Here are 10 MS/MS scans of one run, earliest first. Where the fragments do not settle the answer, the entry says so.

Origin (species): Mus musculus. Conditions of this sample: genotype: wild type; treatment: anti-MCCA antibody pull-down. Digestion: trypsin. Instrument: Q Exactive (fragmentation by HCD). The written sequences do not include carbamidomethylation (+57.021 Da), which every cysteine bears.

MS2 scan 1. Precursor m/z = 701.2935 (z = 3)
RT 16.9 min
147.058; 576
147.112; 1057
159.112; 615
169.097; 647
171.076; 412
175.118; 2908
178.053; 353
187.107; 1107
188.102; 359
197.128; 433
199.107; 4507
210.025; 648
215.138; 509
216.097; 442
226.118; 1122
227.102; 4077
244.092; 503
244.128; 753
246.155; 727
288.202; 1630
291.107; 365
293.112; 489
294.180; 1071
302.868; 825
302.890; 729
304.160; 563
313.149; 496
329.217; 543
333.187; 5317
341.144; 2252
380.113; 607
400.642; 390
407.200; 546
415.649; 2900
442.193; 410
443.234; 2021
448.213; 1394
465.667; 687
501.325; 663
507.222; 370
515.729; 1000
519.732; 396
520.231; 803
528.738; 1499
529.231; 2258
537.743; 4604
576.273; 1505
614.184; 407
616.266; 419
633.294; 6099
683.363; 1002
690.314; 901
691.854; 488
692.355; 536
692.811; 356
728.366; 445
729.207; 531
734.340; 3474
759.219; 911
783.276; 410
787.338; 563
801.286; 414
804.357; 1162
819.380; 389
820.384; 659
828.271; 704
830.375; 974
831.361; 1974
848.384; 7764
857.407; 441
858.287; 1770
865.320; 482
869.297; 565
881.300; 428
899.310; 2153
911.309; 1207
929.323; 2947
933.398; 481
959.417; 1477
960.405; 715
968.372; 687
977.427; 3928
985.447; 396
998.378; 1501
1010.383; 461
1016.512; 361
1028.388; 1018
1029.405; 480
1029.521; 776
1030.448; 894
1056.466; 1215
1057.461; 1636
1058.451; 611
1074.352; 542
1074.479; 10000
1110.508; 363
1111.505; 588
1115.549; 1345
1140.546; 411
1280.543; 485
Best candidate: VSGISM(ox)DVAVPENTGQDSAR plus an iron(III) ion in place of three protons (+52.911 Da), site not determined - 90%
Fragment ions:
159.112	a2
169.097	b2-H2O
175.118	y1
187.107	b2
197.128	internal VP
199.107	internal PE-CO
216.097	y4-NH3++
226.118	b3-H2O
227.102	internal PE
244.092	internal EN
244.128	b3
246.155	y2
333.187	y3
341.144	internal PEN
442.193	internal PENT
448.213	y4
528.738	y10-H2O++
529.231	y10-NH3++
537.743	y10++
576.273	y5
616.266	y6-NH3
633.294	y6
734.340	y7
759.219	b7
830.375	y8-H2O
831.361	y8-NH3
848.384	y8
858.287	b8
865.320	b9-CH4SO
911.309	b9-H2O
929.323	b9
959.417	y9-H2O
960.405	y9-NH3
977.427	y9
1010.383	b10-H2O
1028.388	b10
1056.466	y10-H2O
1057.461	y10-NH3
1074.479	y10

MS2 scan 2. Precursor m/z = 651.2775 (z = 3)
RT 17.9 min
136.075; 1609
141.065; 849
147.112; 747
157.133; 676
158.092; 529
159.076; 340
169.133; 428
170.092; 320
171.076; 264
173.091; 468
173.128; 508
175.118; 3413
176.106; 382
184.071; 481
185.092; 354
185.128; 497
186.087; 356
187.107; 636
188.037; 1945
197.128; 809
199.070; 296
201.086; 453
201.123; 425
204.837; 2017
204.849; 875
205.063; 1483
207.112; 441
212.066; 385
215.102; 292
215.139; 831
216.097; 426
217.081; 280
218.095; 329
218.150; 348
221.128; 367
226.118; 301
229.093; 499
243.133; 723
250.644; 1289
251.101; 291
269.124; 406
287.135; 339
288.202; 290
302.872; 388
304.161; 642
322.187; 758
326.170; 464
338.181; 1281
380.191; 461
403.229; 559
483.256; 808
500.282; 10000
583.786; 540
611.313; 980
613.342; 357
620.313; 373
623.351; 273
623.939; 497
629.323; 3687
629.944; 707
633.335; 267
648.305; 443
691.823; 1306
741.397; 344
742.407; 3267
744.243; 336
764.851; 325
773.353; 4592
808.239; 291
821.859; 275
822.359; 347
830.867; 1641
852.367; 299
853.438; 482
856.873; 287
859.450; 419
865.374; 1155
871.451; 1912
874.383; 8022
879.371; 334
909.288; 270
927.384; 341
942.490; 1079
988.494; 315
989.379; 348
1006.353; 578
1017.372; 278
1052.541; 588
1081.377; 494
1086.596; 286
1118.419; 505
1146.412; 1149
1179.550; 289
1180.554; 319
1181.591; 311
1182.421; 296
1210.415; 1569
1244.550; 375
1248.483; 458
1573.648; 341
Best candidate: GM(ox)SDYSETTAEIEPVER with a sodium ion in place of a proton (+21.982 Da); the site is not settled - 90%
Fragment ions:
136.075	imm(Y)
141.065	b2-CH4SO
158.092	y1-NH3
169.133	internal PV-CO
173.091	internal TA
175.118	y1
197.128	internal PV
201.086	internal AE
205.063	b2
215.139	internal EI-CO
243.133	internal EI
250.644	y4++
251.101	internal YS
287.135	y2-NH3
304.161	y2
326.170	internal EPV
403.229	y3
483.256	y4-NH3
500.282	y4
611.313	y5-H2O
629.323	y5
629.944	parent-CH4SO+++
648.305	y11++
691.823	y12++
742.407	y6
744.243	b7-CH4SO
773.353	y13++
808.239	b7
821.859	y14-H2O++
822.359	y14-NH3++
830.867	y14++
853.438	y7-H2O
865.374	y15-H2O++
871.451	y7
874.383	y15++
909.288	b8
942.490	y8
1017.372	b10-CH4SO
1081.377	b10
1146.412	b11-CH4SO
1182.421	a11
1210.415	b11

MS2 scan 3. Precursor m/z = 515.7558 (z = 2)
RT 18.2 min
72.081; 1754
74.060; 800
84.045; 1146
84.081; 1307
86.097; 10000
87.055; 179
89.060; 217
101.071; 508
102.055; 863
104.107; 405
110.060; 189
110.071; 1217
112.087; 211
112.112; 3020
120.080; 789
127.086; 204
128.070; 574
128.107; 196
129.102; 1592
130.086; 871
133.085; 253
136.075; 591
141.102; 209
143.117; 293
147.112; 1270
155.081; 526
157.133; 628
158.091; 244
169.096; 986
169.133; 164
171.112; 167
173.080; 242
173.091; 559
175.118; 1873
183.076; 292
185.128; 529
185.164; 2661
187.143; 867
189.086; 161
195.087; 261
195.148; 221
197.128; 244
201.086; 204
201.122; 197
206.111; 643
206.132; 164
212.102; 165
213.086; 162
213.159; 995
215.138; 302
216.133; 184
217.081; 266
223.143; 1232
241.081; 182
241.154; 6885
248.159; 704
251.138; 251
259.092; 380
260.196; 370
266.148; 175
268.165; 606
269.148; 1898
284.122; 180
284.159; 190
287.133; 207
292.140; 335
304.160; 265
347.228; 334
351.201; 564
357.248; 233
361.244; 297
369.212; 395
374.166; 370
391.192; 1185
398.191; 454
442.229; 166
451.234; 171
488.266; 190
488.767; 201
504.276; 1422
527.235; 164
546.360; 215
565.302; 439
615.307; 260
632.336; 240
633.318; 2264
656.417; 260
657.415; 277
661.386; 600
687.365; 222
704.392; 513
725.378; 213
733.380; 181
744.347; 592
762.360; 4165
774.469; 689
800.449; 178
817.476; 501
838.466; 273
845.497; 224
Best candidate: (+26)-ELEEISER - 40%; else (+26)-ELEELSER - 40%; else another sequence or form - 20%
These differ only by I and L, which have the same mass.
Fragment ions (top candidate):
84.045	imm(E-H2O)
86.097	imm(L/I)
102.055	imm(E)
112.087	imm(R-NH3)
128.070	a1
158.091	y1-NH3
175.118	y1
189.086	internal SE-CO
201.122	internal IS
217.081	internal SE
241.081	internal EE-H2O
241.154	a2
251.138	b2-H2O
259.092	internal EE
269.148	b2
287.133	y2-NH3
304.160	y2
374.166	y3-NH3
391.192	y3
398.191	b3
504.276	y4
527.235	b4
615.307	y5-H2O
633.318	y5
744.347	y6-H2O
762.360	y6

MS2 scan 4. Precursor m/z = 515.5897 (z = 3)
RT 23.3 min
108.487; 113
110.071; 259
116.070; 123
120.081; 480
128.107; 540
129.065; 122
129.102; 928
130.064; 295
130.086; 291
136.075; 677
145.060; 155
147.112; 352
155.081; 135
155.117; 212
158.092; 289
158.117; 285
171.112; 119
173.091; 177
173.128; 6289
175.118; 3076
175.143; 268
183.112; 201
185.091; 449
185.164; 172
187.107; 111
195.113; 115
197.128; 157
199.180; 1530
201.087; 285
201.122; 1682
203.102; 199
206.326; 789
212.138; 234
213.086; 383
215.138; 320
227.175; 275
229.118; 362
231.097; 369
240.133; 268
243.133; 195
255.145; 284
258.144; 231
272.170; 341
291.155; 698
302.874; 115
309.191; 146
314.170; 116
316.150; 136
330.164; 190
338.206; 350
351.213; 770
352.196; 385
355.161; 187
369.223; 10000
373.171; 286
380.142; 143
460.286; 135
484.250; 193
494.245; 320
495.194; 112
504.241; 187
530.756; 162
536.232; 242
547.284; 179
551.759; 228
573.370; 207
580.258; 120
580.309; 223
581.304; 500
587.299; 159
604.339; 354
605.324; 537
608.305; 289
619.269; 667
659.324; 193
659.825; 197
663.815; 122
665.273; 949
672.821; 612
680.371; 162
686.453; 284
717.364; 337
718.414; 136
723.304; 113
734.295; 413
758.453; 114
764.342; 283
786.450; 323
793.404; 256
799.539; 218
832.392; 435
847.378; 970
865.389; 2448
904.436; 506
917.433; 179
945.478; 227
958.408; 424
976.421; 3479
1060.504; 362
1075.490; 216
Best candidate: TVELDVADVPDPPR with a sodium ion in place of a proton (+21.982 Da) (unlocalised) - 90%
Fragment ions:
158.092	y1-NH3
171.112	internal VA
173.128	a2
175.118	y1
183.112	b2-H2O
185.091	internal PD-CO
195.113	internal PP
197.128	internal VP
201.122	b2
213.086	internal PD
215.138	internal EL-CO
229.118	internal VE
243.133	internal EL
255.145	y2-NH3
272.170	y2
291.155	y5++
330.164	b3
351.213	y3-H2O
352.196	y3-NH3
369.223	y3
484.250	y4
494.245	y9++
551.759	y10++
581.304	y5
608.305	y11++
663.815	y12-H2O++
672.821	y12++
680.371	y6
847.378	b8-H2O
865.389	b8

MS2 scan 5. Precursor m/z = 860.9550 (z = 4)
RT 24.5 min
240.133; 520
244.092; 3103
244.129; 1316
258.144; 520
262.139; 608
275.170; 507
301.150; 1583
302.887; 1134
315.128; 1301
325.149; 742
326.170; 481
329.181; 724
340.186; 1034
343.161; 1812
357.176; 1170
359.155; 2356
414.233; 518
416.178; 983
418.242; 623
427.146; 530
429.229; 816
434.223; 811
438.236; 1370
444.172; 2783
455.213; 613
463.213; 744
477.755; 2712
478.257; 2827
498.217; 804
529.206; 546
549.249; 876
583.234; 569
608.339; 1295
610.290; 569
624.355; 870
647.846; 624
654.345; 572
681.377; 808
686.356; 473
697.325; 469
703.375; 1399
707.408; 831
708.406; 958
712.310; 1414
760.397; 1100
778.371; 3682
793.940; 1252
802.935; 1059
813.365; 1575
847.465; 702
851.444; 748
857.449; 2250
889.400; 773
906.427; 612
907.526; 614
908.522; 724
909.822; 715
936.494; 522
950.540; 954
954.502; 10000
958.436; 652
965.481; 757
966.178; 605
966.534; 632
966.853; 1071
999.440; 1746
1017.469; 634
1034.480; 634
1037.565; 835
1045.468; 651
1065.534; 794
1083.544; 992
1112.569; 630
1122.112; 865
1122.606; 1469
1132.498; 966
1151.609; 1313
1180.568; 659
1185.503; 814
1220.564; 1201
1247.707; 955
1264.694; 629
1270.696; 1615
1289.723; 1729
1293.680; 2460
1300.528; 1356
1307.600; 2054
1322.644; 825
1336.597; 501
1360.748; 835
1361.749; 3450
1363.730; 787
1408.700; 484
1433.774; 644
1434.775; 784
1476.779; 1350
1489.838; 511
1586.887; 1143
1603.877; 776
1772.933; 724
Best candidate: AENEVGIGEPSLPSRPVVAKDPIEPPGPPTNFK with an M+2 precursor - 90%
Mods: none
Residues whose order the peaks leave open: A1-N3, V5-I7, G8-E9, P10-L12, P13-K20, P22-I23, P28-K33
Fragment ions:
315.128	b3
325.149	internal NEV-H2O
326.170	internal DPI
340.186	internal PIE
343.161	internal NEV
357.176	internal GIGE
414.233	internal VAKD
416.178	a4
427.146	b4-NH3
429.229	y8++
444.172	b4
455.213	internal DPIE
477.755	y9++
478.257	y9++ 13C
583.234	b6-NH3
686.356	y6-NH3
703.375	y6
760.397	y7
847.465	y24+++
857.449	y8
936.494	y9-H2O
954.502	y9
1065.534	y10-H2O
1083.544	y10
1122.112	y21++
1122.606	y21++ 13C
1270.696	y24++
1293.680	y12
1363.730	y26++
1408.700	y13

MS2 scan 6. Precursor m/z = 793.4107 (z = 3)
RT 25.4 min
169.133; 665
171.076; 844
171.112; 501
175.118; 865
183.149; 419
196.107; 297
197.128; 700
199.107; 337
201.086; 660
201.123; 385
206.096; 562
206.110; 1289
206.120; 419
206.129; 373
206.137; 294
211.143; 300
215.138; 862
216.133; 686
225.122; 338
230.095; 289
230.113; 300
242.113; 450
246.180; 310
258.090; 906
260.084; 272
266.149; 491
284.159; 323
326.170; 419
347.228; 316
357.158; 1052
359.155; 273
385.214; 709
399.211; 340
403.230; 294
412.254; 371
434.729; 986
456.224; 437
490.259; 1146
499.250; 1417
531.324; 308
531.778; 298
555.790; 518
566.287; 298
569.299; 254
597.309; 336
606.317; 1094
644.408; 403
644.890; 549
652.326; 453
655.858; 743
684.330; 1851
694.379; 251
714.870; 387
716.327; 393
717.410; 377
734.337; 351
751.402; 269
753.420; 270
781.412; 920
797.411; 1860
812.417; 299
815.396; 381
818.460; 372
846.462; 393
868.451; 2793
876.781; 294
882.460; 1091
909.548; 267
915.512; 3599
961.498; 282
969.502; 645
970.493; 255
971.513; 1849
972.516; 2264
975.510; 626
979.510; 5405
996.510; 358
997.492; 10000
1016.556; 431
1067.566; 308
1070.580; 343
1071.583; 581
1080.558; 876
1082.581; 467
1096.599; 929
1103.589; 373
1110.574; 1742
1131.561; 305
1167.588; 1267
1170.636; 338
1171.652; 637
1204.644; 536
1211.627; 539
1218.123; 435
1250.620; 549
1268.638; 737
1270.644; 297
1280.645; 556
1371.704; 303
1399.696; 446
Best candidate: DIRPSDIAQ(deam)ITSTPTSSM(ox)LTVK - 99%
Mods: deamidation on Q9 and oxidation on M18
Residues whose order the peaks leave open: D1-R3, P4-S5, S17-L19, V21-K22
Fragment ions:
171.112	internal TP-CO
197.128	internal IT-H2O
199.107	internal TP
201.086	internal AQ(deam)
201.123	a2
215.138	internal IT
246.180	y2
347.228	y3
385.214	b3
399.211	b7++
434.729	b8++
490.259	y9++
499.250	b9++
531.778	y10-H2O++
555.790	b10++
569.299	b5
597.309	b11-H2O++
606.317	b11++
684.330	b6
694.379	y6
717.410	y7-CH4SO
781.412	y7
797.411	b7
818.460	y8-CH4SO
868.451	b8
882.460	y8
915.512	y9-CH4SO
961.498	y9-H2O
969.502	a9
979.510	y9
997.492	b9
1016.556	y10-CH4SO
1080.558	y10
1082.581	a10
1103.589	y11-CH4SO
1110.574	b10
1167.588	y11
1204.644	y12-CH4SO
1211.627	b11
1250.620	y12-H2O
1268.638	y12
1280.645	b12-H2O
1371.704	a13
1399.696	b13

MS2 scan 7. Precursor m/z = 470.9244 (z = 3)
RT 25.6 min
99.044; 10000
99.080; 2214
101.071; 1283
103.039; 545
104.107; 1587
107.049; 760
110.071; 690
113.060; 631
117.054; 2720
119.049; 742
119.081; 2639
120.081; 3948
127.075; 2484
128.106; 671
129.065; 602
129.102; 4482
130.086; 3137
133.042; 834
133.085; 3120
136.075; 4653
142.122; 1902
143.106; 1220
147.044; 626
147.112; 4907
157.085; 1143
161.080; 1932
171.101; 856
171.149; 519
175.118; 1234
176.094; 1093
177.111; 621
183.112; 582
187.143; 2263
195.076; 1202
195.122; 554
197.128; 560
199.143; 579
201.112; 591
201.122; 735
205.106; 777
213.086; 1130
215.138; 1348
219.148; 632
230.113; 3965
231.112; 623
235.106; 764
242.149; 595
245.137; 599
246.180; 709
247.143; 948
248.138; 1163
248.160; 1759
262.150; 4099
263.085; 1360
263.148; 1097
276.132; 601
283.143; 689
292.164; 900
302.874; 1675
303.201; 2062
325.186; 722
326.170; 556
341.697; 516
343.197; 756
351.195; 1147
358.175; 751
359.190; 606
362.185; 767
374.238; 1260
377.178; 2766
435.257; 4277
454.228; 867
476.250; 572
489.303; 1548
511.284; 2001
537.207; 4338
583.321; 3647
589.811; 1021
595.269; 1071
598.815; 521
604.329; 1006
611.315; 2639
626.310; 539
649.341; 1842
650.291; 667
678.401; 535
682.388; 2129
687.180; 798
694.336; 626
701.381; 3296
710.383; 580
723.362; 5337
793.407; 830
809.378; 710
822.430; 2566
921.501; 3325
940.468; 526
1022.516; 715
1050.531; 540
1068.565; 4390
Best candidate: ITQFVVPDLQTK with a sodium ion in place of a proton (+21.982 Da) (unlocalised) - 90%
Fragment ions:
101.071	imm(Q)
120.081	imm(F)
129.102	y1-H2O
130.086	y1-NH3
147.112	y1
187.143	a2
197.128	b2-H2O
215.138	b2
248.160	y2
325.186	b3-H2O
326.170	b3-NH3
343.197	b3
359.190	y3-NH3
362.185	y6++
377.178	internal TQF
476.250	internal TQFV
489.303	y4
589.811	y10-H2O++
598.815	y10++
626.310	y5
649.341	y11++
723.362	y6
822.430	y7
921.501	y8
1068.565	y9

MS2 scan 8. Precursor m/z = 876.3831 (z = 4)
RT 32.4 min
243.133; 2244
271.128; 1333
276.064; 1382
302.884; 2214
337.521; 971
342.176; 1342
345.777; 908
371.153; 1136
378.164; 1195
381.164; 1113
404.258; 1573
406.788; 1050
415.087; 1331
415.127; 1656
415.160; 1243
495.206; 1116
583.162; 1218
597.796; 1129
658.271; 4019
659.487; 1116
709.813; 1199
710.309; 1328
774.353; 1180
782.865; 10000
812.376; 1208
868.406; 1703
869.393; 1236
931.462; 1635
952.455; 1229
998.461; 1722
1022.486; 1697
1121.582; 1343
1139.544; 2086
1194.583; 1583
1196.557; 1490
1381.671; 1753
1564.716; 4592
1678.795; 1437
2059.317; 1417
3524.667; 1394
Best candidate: GHWNYPLCTLCDCFLPGTDATTCDLETRK with an M+1 precursor - 90%
Mods: only the fixed ones
Residues whose order the peaks leave open: G1-W3, C8-L15, P16-D19, A20-T21, T22-E26, T27-K29
Fragment ions:
243.133	internal LE
276.064	internal CD
371.153	internal PGTD
378.164	b6++
381.164	b3
404.258	y3
495.206	b4
583.162	internal CDCF
597.796	y10++
658.271	b5
774.353	y14-NH3++
782.865	y14++
868.406	b7
1022.486	y8
1194.583	y10
1564.716	y14

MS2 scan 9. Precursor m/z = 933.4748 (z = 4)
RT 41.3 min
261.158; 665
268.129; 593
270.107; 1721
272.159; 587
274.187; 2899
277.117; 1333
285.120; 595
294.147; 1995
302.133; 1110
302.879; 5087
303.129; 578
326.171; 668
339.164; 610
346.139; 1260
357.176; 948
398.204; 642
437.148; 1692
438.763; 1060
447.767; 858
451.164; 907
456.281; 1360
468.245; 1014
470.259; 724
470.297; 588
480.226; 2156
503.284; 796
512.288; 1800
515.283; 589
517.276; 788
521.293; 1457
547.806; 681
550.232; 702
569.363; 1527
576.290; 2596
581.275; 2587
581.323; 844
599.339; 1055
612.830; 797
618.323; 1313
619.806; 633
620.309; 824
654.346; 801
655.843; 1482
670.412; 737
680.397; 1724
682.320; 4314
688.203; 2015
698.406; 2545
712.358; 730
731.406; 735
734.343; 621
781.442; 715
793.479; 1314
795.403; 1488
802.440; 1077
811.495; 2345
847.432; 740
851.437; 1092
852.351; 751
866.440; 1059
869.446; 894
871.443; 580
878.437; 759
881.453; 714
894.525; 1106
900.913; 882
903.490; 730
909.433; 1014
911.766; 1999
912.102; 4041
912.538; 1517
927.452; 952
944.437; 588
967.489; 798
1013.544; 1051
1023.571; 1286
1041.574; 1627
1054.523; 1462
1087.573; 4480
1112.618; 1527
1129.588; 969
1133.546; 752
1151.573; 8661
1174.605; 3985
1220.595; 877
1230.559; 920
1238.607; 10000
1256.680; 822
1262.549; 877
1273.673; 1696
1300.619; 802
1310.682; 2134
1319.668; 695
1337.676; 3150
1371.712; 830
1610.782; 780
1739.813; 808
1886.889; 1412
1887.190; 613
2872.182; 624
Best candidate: EIKDIVLTEAESVGSSAIFECLVSPSTAITTWM(ox)K with an M+2 precursor - 98%
Mods: oxidation on M33
Residues whose order the peaks leave open: E1-I5, E11-I18, C21-L22, M33-K34
Fragment ions:
261.158	internal IF
272.159	internal SAI
277.117	y2-NH3
294.147	y2
302.133	internal TEA
303.129	internal GSSA
357.176	internal PSTA
398.204	y6++
437.148	internal FEC
447.767	b8-H2O++
456.281	internal KDIV
468.245	b4-H2O
470.259	internal PSTAI
470.297	internal IKDI
480.226	y3
512.288	b9-H2O++
517.276	y4-CH4SO
521.293	b9++
547.806	b10-H2O++
550.232	internal IFEC
576.290	y10++
581.275	y4
581.323	b5-H2O
599.339	b5
618.323	y5-CH4SO
619.806	y11++
620.309	y11++ 13C
655.843	b12-H2O++
670.412	a6
680.397	b6-H2O
682.320	y5
698.406	b6
731.406	y6-CH4SO
793.479	b7-H2O
795.403	y6
802.440	y7-CH4SO
811.495	b7
866.440	y7
894.525	b8-H2O
903.490	y8-CH4SO
912.538	b8
967.489	y8
1023.571	b9-H2O
1041.574	b9
1054.523	y9
1087.573	y10-CH4SO
1112.618	b10
1151.573	y10
1174.605	y11-CH4SO
1220.595	y11-H2O
1238.607	y11
1273.673	y12-CH4SO
1300.619	y24-NH3++
1310.682	b12-H2O
1319.668	y12-H2O
1337.676	y12
1610.782	y14
1739.813	y15
1886.889	y16

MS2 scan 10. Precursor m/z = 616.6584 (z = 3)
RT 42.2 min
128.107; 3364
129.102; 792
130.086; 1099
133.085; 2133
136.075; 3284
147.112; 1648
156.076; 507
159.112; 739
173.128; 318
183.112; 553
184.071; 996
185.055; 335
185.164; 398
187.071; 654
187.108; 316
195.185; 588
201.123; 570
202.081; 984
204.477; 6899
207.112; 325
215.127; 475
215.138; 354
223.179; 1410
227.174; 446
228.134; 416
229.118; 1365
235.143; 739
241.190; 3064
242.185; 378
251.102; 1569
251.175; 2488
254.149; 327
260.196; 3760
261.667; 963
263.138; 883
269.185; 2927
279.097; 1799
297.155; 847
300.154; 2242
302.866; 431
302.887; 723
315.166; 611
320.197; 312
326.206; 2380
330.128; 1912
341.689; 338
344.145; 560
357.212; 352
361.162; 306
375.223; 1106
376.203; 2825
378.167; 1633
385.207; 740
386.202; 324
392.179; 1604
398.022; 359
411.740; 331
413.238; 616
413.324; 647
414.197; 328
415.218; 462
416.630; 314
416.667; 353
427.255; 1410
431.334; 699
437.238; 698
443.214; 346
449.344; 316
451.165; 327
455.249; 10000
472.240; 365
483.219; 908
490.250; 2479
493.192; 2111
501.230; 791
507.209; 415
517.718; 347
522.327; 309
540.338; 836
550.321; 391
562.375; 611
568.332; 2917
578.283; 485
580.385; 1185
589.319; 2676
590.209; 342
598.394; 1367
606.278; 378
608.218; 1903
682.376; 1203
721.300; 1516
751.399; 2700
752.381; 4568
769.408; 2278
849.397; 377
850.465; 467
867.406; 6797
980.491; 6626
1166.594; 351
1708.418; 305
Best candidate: (ac)-LLGEINSVIDYVDDIK - 85%; else another sequence or form - 15%
Mods: acetylation on the N-terminus
Residues whose order the peaks leave open: L1-L2
Fragment ions:
128.107	a1
129.102	y1-H2O
130.086	y1-NH3
136.075	imm(Y)
147.112	y1
159.112	internal SV-CO
184.071	internal NS-H2O
187.071	internal GE
187.108	internal SV
201.123	internal ID-CO
202.081	internal NS
228.134	internal IN
229.118	internal ID
235.143	internal YV-CO
241.190	a2
242.185	y2-H2O
251.102	internal DY-CO
251.175	b2-H2O
260.196	y2
263.138	internal YV
269.185	b2
279.097	internal DY
297.155	internal INS-H2O
300.154	internal LGE
315.166	internal INS
326.206	b3
330.128	internal VDD
344.145	internal DDI
357.212	y3-H2O
375.223	y3
378.167	internal DYV
392.179	internal IDY
413.238	internal LGEI
414.197	internal GEIN
415.218	internal SVID
427.255	a4
437.238	b4-H2O
443.214	internal VDDI
455.249	b4
472.240	y4-H2O
490.250	y4
493.192	internal DYVD
540.338	a5
550.321	b5-H2O
568.332	b5
589.319	y5
682.376	b6
751.399	b7-H2O
752.381	y6
769.408	b7
849.397	y7-H2O
850.465	b8-H2O
867.406	y7
980.491	y8
1166.594	y10